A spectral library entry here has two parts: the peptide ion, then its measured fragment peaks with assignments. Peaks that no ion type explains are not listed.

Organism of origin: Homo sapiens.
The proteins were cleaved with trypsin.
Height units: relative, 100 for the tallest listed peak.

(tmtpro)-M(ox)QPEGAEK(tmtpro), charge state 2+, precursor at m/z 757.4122
284.1241; 3.12 <PEG internal>
305.2145; 34.09 <cleaved tag>
355.1605; 3.92 <QPE internal>
451.3199; 50.33 <y1>
452.2498; 33.94 <b1>
467.7627; 2.60 <y6 2+>
484.2036; 5.43 <PEGAE internal>
516.3102; 71.91 <b2-CH4SO>
552.3138; 10.07 <a2>
562.3498; 4.15 <y2-H2O>
580.3093; 25.45 <b2>
580.3631; 22.83 <y2>
613.3615; 1.79 <b3-CH4SO>
651.3999; 13.88 <y3>
708.4214; 45.60 <y4>
742.4057; 18.93 <b4-CH4SO>
799.4268; 8.76 <b5-CH4SO>
806.4035; 5.87 <b4>
819.4524; 4.01 <y5-H2O>
837.4633; 8.76 <y5>
863.4290; 3.19 <b5>
870.4643; 15.20 <b6-CH4SO>
916.5095; 4.55 <y6-H2O>
934.5179; 100.00 <y6>
999.5055; 15.63 <b7-CH4SO>
1044.5651; 14.55 <y7-H2O>
1062.5790; 7.05 <y7>
1063.5055; 4.90 <b7>
Match confidence: 0.99

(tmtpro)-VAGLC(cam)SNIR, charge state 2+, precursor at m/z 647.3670
112.0869; 9.13 <immonium R-NH3>
158.0924; 17.97 <y1-NH3>
175.1189; 100.00 <y1>
242.1499; 6.06 <AGL internal>
271.1763; 12.62 <y2-NH3>
288.2030; 18.83 <y2>
305.2144; 44.31 <cleaved tag>
315.1651; 3.42 <SNI internal>
331.1436; 6.48 <GLC(cam) internal>
344.1018; 3.94 <C(cam)SN-H2O internal>
362.1129; 14.73 <C(cam)SN internal>
376.2877; 36.96 <a1>
385.2194; 20.86 <y3-NH3>
402.1809; 7.92 <AGLC(cam) internal>
402.2456; 9.63 <y3>
404.2828; 52.35 <b1>
472.2508; 6.60 <y4-NH3>
475.1984; 8.55 <LC(cam)SN internal>
475.3198; 21.58 <b2>
489.2781; 17.95 <y4>
532.3415; 49.54 <b3>
617.4299; 9.43 <a4>
632.2806; 8.54 <y5-NH3>
638.3564; 3.91 <p-H2O 2+>
645.4257; 45.29 <b4>
649.3075; 9.27 <y5>
762.3952; 7.80 <y6>
802.3881; 6.17 <y7-NH3>
805.4561; 11.21 <b5>
819.4136; 19.68 <y7>
890.4503; 46.77 <y8>
1006.5306; 15.51 <b7>
Match confidence: 0.99

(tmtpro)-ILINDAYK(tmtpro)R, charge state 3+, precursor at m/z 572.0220
112.0872; 8.72 <immonium R-NH3>
136.0757; 30.62 <immonium Y>
157.1083; 3.61 <y1-H2O>
158.0925; 10.38 <y1-NH3>
175.1190; 71.48 <y1>
199.1805; 12.94 <LI-CO internal>
227.1755; 7.76 <LI internal>
228.1343; 3.65 <IN internal>
230.0772; 11.44 <ND internal>
301.1145; 8.39 <NDA internal>
304.2137; 2.96 <y2 2+>
305.2145; 46.19 <cleaved tag>
343.1612; 5.11 <IND internal>
390.3034; 36.21 <a1>
414.1977; 3.94 <INDA internal>
418.2985; 80.13 <b1>
456.2449; 5.38 <LIND internal>
478.7774; 2.98 <y5 2+>
503.3871; 4.91 <a2>
527.2830; 5.20 <y6-NH3 2+>
531.3824; 67.29 <b2>
590.3944; 15.55 <y2-NH3>
596.3715; 3.33 <YK(tmtpro) internal>
616.4716; 4.02 <a3>
644.4664; 24.94 <b3>
753.4565; 6.87 <y3-NH3>
758.5090; 6.56 <b4>
824.4947; 7.26 <y4-NH3>
841.5214; 100.00 <y4>
873.5359; 26.66 <b5>
944.5726; 6.93 <b6>
956.5488; 4.87 <y5>
1053.5653; 7.01 <y6-NH3>
1070.5911; 21.98 <y6>
1166.6548; 3.50 <y7-NH3>
1183.6758; 22.85 <y7>
1279.7333; 3.68 <y8-NH3>
1296.7585; 40.31 <y8>
Match confidence: 0.99

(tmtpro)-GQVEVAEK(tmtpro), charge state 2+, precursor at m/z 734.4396
305.2145; 52.08 <cleaved tag>
334.2403; 4.23 <a1>
357.1769; 5.02 <QVE internal>
362.2360; 34.02 <b1>
451.3204; 100.00 <y1>
462.2997; 15.37 <a2>
490.2953; 57.41 <b2>
561.3679; 16.21 <a3>
562.3505; 3.95 <y2-H2O>
580.3626; 27.16 <y2>
589.3629; 36.28 <b3>
651.3997; 46.38 <y3>
690.4108; 13.46 <a4>
718.4056; 80.14 <b4>
750.4687; 20.67 <y4>
789.4799; 10.98 <a5>
817.4744; 45.11 <b5>
879.5099; 17.36 <y5>
888.5118; 27.20 <b6>
978.5797; 10.86 <y6>
989.5593; 4.71 <a7>
1017.5593; 19.28 <b7>
Match confidence: 0.99

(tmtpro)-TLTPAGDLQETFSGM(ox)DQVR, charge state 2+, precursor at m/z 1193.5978
101.0714; 1.76 <immonium Q>
112.0872; 3.28 <immonium R-NH3>
120.0810; 2.68 <immonium F>
141.1022; 2.36 <PA-CO internal>
157.1082; 1.62 <y1-H2O>
158.0923; 8.48 <y1-NH3>
169.0972; 2.89 <PA internal>
175.1190; 37.30 <y1>
226.1184; 1.76 <PAG internal>
242.1499; 1.77 <LQ internal>
244.0927; 4.19 <DQ internal>
257.1609; 4.13 <y2-NH3>
258.1081; 1.70 <QE internal>
274.1874; 5.52 <y2>
305.2144; 22.90 <cleaved tag>
341.1455; 13.46 <PAGD internal>
378.2672; 18.92 <a1>
384.2356; 7.42 <y3-H2O>
385.2182; 5.40 <y3-NH3>
402.2459; 69.82 <y3>
406.2621; 100.00 <b1>
454.2293; 3.43 <PAGDL internal>
491.3512; 17.57 <a2>
500.2433; 2.60 <y4-NH3>
501.3356; 14.69 <b2-H2O>
517.2726; 11.65 <y4>
519.3463; 66.85 <b2>
582.2898; 2.91 <PAGDLQ internal>
592.3989; 18.79 <a3>
600.3108; 2.36 <y5-CH4SO>
602.3830; 15.76 <b3-H2O>
620.3939; 73.00 <b3>
657.3317; 6.25 <y6-CH4SO>
721.3316; 1.60 <y6>
744.3633; 7.41 <y7-CH4SO>
760.4887; 2.77 <a5>
788.4835; 6.88 <b5>
808.3602; 2.18 <y7>
845.5068; 2.70 <b6>
891.4333; 5.86 <y8-CH4SO>
960.5328; 14.83 <b7>
992.4801; 12.02 <y9-CH4SO>
1056.4727; 1.70 <y9>
1073.6160; 5.28 <b8>
1121.5247; 5.16 <y10-CH4SO>
1161.6013; 1.65 <p-CH4SO 2+>
1201.6765; 3.47 <b9>
1249.5823; 3.41 <y11-CH4SO>
1330.7241; 1.59 <b10>
1362.6650; 16.53 <y12-CH4SO>
1534.7134; 3.17 <y14-CH4SO>
1702.8052; 12.17 <y16-CH4SO>
Match confidence: 0.99